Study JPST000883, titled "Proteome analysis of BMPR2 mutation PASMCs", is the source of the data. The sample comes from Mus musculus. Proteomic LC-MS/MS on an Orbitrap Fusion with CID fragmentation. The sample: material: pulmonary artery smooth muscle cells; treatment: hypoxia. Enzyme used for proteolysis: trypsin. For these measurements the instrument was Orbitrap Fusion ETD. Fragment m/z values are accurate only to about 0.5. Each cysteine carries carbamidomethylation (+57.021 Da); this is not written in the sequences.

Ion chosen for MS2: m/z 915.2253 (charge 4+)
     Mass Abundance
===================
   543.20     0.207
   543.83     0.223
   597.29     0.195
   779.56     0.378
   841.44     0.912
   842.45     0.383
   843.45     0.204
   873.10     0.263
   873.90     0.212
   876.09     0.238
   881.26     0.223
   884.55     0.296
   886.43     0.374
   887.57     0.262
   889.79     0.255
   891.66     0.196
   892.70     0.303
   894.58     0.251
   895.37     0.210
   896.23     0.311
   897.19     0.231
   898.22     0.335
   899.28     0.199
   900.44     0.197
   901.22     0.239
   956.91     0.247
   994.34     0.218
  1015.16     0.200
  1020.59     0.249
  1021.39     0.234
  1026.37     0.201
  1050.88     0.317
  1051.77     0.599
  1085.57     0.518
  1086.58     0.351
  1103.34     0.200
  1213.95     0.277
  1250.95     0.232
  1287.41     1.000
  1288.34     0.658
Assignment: ILLGPDHLPALDSPSFQGEIPNGGFPFPFPDIPR
ID confidence: 0.90
Modified residues: none
Formula: C173H253N41O47
Explained intensity: 40%
Bond coverage: 6 of 33
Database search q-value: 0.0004
From protein: Transforming growth factor beta receptor type 3 (Tgfbr3, A0A0R4J097)
Taxon: Mus musculus
Measured neutral mass: 3656.872 Da
Ions assigned: 597.29 y5 | 841.44 y7 | 1085.57 y9 | 543.20 y9²⁺ | 779.56 y14²⁺ | 994.34 b19²⁺ | 1050.88 b20²⁺ | 1213.95 b24²⁺ | 1287.41 b25²⁺ | 892.70 b17-H2O²⁺ | 842.45 y7+i | 1086.58 y9+i